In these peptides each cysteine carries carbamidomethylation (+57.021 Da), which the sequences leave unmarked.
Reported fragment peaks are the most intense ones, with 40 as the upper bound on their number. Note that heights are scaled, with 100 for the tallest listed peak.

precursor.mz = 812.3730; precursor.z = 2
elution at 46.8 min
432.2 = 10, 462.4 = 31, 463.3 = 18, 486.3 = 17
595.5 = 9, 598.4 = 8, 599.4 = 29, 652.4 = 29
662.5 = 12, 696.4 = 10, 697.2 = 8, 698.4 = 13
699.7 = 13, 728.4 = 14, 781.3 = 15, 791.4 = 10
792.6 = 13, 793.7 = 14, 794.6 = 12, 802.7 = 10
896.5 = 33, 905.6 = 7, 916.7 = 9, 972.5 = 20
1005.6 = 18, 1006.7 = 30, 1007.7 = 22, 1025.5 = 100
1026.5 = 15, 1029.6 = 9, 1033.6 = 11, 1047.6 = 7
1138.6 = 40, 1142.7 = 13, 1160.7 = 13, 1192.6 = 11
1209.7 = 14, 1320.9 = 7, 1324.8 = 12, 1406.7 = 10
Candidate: DIADAIEDQ(+0.98)GYDVAK (almost certain)
Modifications: deamidation on Q9; Calculated mass: 1622.7312 Da; Mass error: +0.2 ppm; Matched intensity: 54%; Bonds covered: 10 of 14; Protein's organism: Bacillus subtilis
Interpreted peaks: 486.3: b5, 595.5: y5, 599.4: b6, 652.4: y6, 698.4: y13++, 728.4: b7, 781.3: y7, 896.5: y8, 972.5: b9, 1025.5: y9, 1026.5: y9 isotope, 1029.6: b10, 1138.6: y10, 1192.6: b11, 1209.7: y11, 1406.7: b13

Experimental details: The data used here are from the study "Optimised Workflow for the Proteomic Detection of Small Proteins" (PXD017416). Biological source: Bacillus subtilis subsp. subtilis str. 168. Conditions of this sample: strain: 168 trp+; material: cells (intracellular proteins); extract: Lys-C digest; method: LTQ Orbitrap Elite, CID. Fragmented using CID. Fragment masses are of low resolution, good to about 0.5 m/z.